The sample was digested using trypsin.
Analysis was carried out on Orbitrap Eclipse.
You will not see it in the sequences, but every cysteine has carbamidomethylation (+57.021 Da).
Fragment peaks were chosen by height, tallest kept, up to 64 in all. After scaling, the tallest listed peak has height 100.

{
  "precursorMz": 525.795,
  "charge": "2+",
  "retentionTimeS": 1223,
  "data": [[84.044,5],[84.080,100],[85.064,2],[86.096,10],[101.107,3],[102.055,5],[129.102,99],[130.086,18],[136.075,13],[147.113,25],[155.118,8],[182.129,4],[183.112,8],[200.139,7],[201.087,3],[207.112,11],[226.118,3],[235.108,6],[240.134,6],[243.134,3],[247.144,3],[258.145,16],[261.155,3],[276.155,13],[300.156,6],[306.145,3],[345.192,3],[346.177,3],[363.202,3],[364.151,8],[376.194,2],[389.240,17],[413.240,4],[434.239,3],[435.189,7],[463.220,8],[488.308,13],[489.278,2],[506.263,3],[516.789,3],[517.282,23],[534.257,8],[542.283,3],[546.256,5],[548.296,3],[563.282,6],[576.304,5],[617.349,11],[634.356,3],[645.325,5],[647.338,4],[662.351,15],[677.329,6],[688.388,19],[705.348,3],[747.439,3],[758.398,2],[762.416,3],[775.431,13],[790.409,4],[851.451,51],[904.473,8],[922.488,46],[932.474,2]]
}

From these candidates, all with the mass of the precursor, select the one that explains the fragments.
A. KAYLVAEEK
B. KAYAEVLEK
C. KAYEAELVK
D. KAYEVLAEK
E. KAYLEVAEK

B. Matching b and y ions: 9 for A, 15 for B, 9 for C, 9 for D and 9 for E.

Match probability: 0.99
Identified fragments:
  147.113 y1
  276.155 y2
  389.240 y3
  488.308 y4
  617.349 y5
  688.388 y6
  851.451 y7
  922.488 y8
  200.139 b2
  363.202 b3
  434.239 b4
  563.282 b5
  662.351 b6
  775.431 b7
  904.473 b8
  129.102 y1-H2O
  130.086 y1-NH3
  258.145 y2-H2O
  182.129 b2-H2O
  183.112 b2-NH3
  345.192 b3-H2O
  346.177 b3-NH3
  546.256 b5-NH3
  645.325 b6-NH3
  101.107 a1
  634.356 a6
  747.439 a7
  516.789 p-H2O^2+
  517.282 p-NH3^2+
  201.087 internal AE
  207.112 internal AY-CO
  235.108 internal AY
  243.134 internal LE
  300.156 internal AEV
  306.145 internal AYA
  364.151 internal YAE
  413.240 internal AEVL
  435.189 internal AYAE
  463.220 internal YAEV
  84.044 E-H2O immonium
  84.080 K-NH3 immonium
  86.096 L/I immonium
  102.055 E immonium
  136.075 Y immonium